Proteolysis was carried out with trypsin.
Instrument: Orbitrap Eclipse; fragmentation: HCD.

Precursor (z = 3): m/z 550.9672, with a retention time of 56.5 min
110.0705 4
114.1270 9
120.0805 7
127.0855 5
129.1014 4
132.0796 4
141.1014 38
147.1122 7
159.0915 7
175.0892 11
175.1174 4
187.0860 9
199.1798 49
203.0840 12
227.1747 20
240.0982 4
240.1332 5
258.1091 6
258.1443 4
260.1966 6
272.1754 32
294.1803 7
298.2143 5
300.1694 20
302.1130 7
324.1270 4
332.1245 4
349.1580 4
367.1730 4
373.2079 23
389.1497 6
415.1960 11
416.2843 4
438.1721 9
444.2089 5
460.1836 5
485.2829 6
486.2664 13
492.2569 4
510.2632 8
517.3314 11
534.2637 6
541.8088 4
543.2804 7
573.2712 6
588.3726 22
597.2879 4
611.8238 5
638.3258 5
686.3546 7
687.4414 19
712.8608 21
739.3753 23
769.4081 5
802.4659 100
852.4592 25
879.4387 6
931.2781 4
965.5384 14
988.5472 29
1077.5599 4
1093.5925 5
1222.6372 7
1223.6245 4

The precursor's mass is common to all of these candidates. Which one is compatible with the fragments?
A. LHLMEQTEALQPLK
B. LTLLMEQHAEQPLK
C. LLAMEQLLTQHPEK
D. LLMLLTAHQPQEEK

Answer: C, LLAMEQLLTQHPEK. The counts of b and y ions that match are 3 for A, 3 for B, 15 for C and 5 for D.

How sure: secure, 99%
Ion assignments: 147.11 = y(1) | 373.21 = y(3) | 510.26 = y(4) | 638.33 = y(5) | 739.38 = y(6) | 852.46 = y(7) | 965.54 = y(8) | 1093.59 = y(9) | 1222.64 = y(10) | 611.82 = y(10)^2 | 712.86 = y(12)^2 | 769.41 = y(13)^2 | 227.17 = b(2) | 298.21 = b(3) | 686.35 = b(6) | 129.10 = y(1)-H2O | 258.14 = y(2)-H2O | 492.26 = y(4)-H2O | 199.18 = a(2) | 332.12 = AME internal | 367.17 = TQH internal | 389.15 = MEQ internal | 460.18 = AMEQ internal | 110.07 = Imm-H
Another precursor seems to contribute: IWDVATGVLK/2 at m/z 551.32, with 260.20 = y(2) | 300.17 = b(2) | 415.20 = b(3) | 416.28 = y(4) | 517.33 = y(5) | 588.37 = y(6) | 687.44 = y(7) | 802.47 = y(8) | 988.55 = y(9)